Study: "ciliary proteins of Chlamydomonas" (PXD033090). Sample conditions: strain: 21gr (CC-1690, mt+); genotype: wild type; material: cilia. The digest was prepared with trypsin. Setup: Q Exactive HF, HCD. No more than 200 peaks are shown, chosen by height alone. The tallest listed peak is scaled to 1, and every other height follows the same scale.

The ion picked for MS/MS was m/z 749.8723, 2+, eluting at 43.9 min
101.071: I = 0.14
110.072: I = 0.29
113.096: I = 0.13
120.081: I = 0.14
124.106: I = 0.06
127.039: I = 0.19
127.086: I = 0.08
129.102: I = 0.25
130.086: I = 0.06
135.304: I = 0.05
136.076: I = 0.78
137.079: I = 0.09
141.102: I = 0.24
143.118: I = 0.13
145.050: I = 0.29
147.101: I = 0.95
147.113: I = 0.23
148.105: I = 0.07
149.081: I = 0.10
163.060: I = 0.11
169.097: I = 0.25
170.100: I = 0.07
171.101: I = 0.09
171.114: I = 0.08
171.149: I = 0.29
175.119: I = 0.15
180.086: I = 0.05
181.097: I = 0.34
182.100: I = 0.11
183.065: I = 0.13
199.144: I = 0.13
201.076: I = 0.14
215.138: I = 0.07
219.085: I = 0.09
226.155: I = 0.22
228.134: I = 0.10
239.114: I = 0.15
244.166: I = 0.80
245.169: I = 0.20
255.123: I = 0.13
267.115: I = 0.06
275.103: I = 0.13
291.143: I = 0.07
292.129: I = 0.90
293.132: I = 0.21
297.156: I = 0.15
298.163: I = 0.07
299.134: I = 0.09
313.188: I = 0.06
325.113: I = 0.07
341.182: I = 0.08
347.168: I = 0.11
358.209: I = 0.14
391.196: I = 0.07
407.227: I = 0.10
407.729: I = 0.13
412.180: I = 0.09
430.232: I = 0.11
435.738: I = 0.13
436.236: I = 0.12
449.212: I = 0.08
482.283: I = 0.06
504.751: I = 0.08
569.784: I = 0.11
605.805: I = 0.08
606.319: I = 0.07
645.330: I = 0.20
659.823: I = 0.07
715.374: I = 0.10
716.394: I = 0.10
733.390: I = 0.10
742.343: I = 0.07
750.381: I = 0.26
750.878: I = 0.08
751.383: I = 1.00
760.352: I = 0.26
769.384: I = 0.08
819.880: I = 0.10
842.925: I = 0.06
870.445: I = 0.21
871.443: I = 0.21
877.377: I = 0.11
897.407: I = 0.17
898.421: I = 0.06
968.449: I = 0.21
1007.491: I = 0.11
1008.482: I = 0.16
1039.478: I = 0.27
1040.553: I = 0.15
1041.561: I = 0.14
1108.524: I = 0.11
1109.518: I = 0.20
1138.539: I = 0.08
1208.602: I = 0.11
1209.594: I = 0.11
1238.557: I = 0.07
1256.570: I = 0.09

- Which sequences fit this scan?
  YQVTHTYTFNPK
Confidence: firm, 99%
Lower-ranked matches: nothing close

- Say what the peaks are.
  147.113 → y1
244.166 → y2
358.209 → y3
606.319 → y5
769.384 → y6
870.445 → y7
1007.491 → y8
1108.524 → y9
292.129 → b2
391.196 → b3
129.102 → y1-H2O
130.086 → y1-NH3
226.155 → y2-H2O
341.182 → y3-NH3
659.823 → y11-NH3++
275.103 → b2-NH3
1238.557 → b10-NH3
101.071 → imm. Q
110.072 → imm. H
120.081 → imm. F
136.076 → imm. Y
137.079 → imm. Y M+1
245.169 → y2 M+1
293.132 → b2 M+1
871.443 → y7 M+1
Probable co-eluting peptide: VVPAQDGGDEAAVAAHDAGSSPAR, 3+, precursor 750.02. Ions: y1 175.119, b2 199.144, y7 645.330, y8 760.352, y10 968.449, y13 1209.594